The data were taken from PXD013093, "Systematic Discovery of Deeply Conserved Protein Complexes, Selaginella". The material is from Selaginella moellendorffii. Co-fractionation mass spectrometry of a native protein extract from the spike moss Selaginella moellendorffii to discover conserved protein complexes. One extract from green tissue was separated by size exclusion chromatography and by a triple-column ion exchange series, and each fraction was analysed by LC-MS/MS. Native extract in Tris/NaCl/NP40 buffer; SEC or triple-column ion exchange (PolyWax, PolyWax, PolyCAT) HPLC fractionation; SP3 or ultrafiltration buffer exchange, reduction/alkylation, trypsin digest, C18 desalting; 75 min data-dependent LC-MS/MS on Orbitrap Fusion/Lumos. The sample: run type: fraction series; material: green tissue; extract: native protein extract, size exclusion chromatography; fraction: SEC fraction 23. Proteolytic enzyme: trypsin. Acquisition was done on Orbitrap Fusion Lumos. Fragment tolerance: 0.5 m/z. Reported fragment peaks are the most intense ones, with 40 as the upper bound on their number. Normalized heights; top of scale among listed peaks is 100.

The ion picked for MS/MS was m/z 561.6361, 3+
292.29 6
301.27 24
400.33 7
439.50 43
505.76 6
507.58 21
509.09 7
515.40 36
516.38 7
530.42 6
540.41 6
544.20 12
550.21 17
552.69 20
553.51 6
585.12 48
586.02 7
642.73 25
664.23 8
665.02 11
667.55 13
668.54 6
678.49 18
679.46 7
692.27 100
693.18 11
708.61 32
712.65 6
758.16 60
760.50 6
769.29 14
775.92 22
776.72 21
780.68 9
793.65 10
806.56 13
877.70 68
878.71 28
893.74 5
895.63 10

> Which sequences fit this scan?
- YHVDYKPLFYPLK, 0.99

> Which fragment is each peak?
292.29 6 ?
301.27 24 b2
400.33 7 b3
439.50 43 y7^2
505.76 6 ?
507.58 21 ?
509.09 7 b8^2
515.40 36 b4
516.38 7 b4 isotope
530.42 6 ?
540.41 6 ?
544.20 12 ?
550.21 17 ?
552.69 20 ?
553.51 6 ?
585.12 48 y9^2
586.02 7 ?
642.73 25 y10^2
664.23 8 b10^2
665.02 11 ?
667.55 13 y5
668.54 6 y5 isotope
678.49 18 b5
679.46 7 b5 isotope
692.27 100 y11^2
693.18 11 ?
708.61 32 ?
712.65 6 b11^2
758.16 60 ?
760.50 6 ?
769.29 14 b12^2
775.92 22 ?
776.72 21 ?
780.68 9 y6
793.65 10 ?
806.56 13 b6
877.70 68 y7
878.71 28 y7 isotope
893.74 5 ?
895.63 10 ?

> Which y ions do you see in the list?
y5, y6, y7, y9, y10 and y11.

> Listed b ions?
b2, b3, b4, b5, b6, b8, b10, b11 and b12.

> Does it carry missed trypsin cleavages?
None present.